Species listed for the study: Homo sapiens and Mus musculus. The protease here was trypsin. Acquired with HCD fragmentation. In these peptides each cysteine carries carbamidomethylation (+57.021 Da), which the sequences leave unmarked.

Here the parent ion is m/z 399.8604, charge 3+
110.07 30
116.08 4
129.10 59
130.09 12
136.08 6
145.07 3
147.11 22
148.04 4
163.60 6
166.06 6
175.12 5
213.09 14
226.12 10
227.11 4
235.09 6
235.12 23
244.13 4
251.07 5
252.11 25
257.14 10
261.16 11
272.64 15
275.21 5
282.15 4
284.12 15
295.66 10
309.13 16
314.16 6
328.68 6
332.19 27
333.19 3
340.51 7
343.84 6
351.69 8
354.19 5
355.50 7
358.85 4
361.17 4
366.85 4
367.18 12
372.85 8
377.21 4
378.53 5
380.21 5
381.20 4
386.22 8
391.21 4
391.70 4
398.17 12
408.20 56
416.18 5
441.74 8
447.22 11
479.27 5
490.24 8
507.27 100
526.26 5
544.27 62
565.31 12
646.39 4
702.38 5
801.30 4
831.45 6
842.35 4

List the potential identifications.
NHGVVM[Oxidation]PDANK (confident)

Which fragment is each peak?
ion	m/z
Imm-H	110.07
y1-18	129.10
y1-17	130.09
y1	147.11
internal PD	213.09
b2-17	235.09
y2-17	244.13
b2	252.11
y2	261.16
y5^2	272.64
internal PDA	284.12
b3	309.13
y3	332.19
b7-18^2	367.18
precursor-64^3	378.53
internal PDAN	398.17
b4	408.20
y4	447.22
a5	479.27
b5-17	490.24
b5	507.27
y5-18	526.26
y5	544.27

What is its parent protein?
Methylmalonate-semialdehyde/malonate-semialdehyde dehydrogenase [acylating], mitochondrial (ALDH6A1, Q02252, Homo sapiens), residues 288 to 298 (other genes whose proteins hold it: 1).

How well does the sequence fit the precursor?
Error in ppm: -1.2 (calculated m/z 399.8609).

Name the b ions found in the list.
b2, b3, b4 and b5.